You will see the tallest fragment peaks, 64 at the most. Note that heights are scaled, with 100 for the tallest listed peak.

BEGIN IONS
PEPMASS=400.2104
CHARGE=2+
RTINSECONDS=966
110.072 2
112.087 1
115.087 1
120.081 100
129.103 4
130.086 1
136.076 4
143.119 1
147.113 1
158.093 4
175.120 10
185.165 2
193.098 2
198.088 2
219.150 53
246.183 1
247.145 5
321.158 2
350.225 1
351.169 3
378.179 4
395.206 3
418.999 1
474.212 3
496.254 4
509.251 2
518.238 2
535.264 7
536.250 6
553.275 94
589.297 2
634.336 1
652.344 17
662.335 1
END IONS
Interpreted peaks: 175.120: y1+, 395.206: y3+, 496.254: y4+, 553.275: y5+, 652.344: y6+, 247.145: b2+, 158.093: y1-NH3+, 321.158: y2-NH3+, 378.179: y3-NH3+, 535.264: y5-H2O+, 536.250: y5-NH3+, 634.336: y6-H2O+, 219.150: a2+, 112.087: imm. R-NH3, 120.081: imm. F, 136.076: imm. Y
Peptide call: FVGTGYR [0.99]
PTMs: none
Elemental formula: C37H54N10O10
Monoisotopic mass: 798.4024 Da
Intensity explained: 90%
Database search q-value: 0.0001
Protein's organism: Saccharomyces cerevisiae
Precursor neutral mass: 798.406 Da
Stretches of unproven order: G5-Y6

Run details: Sample organism: Saccharomyces cerevisiae. Percoll-gradient purified mitochondria from YPGlyA-grown cells, guanidine lysis, acetone precipitation, tryptic digestion; Evosep One with Orbitrap Exploris 480, DDA positive mode; searches include phosphoadenosine (HKSTY) and phosphorylation variable modifications. The protease here was trypsin. Fragmentation = HCD.